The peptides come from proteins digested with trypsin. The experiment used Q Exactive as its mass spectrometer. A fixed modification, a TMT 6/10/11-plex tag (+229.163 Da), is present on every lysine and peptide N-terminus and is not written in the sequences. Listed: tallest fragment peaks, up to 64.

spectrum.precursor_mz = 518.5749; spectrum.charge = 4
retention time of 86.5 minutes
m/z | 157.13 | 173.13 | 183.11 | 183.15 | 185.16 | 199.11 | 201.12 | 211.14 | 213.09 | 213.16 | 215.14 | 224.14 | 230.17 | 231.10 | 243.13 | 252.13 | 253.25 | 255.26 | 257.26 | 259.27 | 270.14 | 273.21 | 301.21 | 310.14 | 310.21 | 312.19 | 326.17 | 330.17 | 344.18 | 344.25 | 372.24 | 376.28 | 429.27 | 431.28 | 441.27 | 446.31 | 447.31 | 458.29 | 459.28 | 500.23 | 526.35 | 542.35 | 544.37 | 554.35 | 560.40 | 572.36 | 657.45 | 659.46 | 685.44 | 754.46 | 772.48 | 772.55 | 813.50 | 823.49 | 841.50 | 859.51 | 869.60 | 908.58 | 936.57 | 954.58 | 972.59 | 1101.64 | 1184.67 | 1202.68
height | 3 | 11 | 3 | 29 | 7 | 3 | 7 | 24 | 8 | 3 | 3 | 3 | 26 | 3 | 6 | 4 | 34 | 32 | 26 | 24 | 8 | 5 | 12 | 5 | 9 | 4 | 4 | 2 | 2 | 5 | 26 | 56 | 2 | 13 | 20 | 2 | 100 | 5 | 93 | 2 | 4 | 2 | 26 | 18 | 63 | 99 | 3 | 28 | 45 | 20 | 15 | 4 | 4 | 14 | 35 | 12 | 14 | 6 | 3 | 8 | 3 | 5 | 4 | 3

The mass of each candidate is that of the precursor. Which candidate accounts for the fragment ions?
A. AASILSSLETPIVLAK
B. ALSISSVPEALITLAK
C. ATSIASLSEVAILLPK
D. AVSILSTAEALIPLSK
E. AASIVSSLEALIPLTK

The answer is A.

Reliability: high, 99%
Identified fragments: 173.13 int SI-CO; 183.11 int SI-H2O; 183.15 int PI-CO; 185.16 int IV-CO; 199.11 int TP; 201.12 int SI; 211.14 int PI; 213.09 int ET-H2O; 213.16 int IV; 215.14 int LE-CO; 230.17 tag ion; 231.10 int ET; 243.13 int LE; 273.21 a1; 301.21 b1; 310.21 int PIV; 312.19 int TPI; 326.17 int LET-H2O; 330.17 int SLE; 344.18 int LET; 344.25 a2; 372.24 b2; 376.28 y1; 431.28 a3; 441.27 b3-H2O; 447.31 y2; 459.28 b3; 544.37 a4; 554.35 b4-H2O; 560.40 y3; 572.36 b4; 657.45 a5; 659.46 y4; 685.44 b5; 754.46 b6-H2O; 772.48 b6; 772.55 y5; 841.50 b7-H2O; 859.51 b7; 869.60 y6; 954.58 b8-H2O; 972.59 b8; 1101.64 b9; 1184.67 b10-H2O; 1202.68 b10